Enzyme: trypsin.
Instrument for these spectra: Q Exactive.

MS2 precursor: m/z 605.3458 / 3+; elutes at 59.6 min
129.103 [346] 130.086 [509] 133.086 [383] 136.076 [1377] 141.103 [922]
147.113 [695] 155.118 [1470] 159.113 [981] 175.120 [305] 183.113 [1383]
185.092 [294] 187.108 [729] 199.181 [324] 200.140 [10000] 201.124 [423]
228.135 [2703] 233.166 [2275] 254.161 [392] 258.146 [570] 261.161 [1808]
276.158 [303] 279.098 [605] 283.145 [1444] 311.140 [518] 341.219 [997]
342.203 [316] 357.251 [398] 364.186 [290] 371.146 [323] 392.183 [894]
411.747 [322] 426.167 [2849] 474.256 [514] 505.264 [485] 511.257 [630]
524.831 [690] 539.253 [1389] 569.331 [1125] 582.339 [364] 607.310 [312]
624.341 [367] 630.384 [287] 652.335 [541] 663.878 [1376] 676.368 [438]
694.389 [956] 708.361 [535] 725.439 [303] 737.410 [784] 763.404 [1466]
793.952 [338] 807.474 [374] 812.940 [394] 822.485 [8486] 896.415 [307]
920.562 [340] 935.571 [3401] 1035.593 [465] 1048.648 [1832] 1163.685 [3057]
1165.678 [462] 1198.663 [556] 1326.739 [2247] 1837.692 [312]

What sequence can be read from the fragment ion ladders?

The precursor at m/z 605.3458, charge 3+, has a neutral mass of 1813.016 Da.

Series: y; read from: C-terminus; start: water plus a proton (19.018):
y1 147.113: +128.095 = K
y2 276.158: +129.045 = E
y? 569.331: +293.173 = a gap (could be H + R, in either order)
y? 725.439: +156.108 = R
y? 822.485: +97.046 = P
y? 935.571: +113.086 = L/I
y? 1048.648: +113.077 = L/I
y? 1163.685: +115.037 = D
y? 1326.739: +163.054 = Y
From the final y ion to the whole peptide (MH+): 487.28 = a gap of unknown composition

b ions read from the N-terminal end; the starting point is a proton (1.007):
b2 228.135: +227.128 = a gap (could be A + R, or L/I + N, or Q + V, in either order)
b3 341.219: +113.084 = L/I

Joining the ladders at b 341.219 and y 1326.739: 147.07 = F

So far the sequence reads [227.128 Da]LFYDLLPR[293.173 Da]EK, with masses in place of the unread parts. Read L as L or I.

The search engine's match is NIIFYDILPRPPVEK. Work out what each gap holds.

The gap of 227.128 is NI, calculated 227.127.
The gap of 293.173 is PPV, calculated 293.174.
Peptide mass: 1813.014 Da (calculated).

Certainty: 99%
Fragment ions: 147.113 y1; 276.158 y2; 569.331 y5; 725.439 y6; 822.485 y7; 411.747 y7^2; 935.571 y8; 1048.648 y9; 524.831 y9^2; 1163.685 y10; 582.339 y10^2; 1326.739 y11; 663.878 y11^2; 737.410 y12^2; 793.952 y13^2; 228.135 b2; 341.219 b3; 129.103 y1-H2O; 130.086 y1-NH3; 258.146 y2-H2O; 200.140 a2; 233.166 IF-CO internal; 254.161 PR internal; 261.161 IF internal; 279.098 YD internal; 283.145 FY-CO internal; 311.140 FY internal; 342.203 DIL internal; 392.183 YDI internal; 426.167 FYD internal; 505.264 YDIL internal; 539.253 IFYD internal; 136.076 immonium Y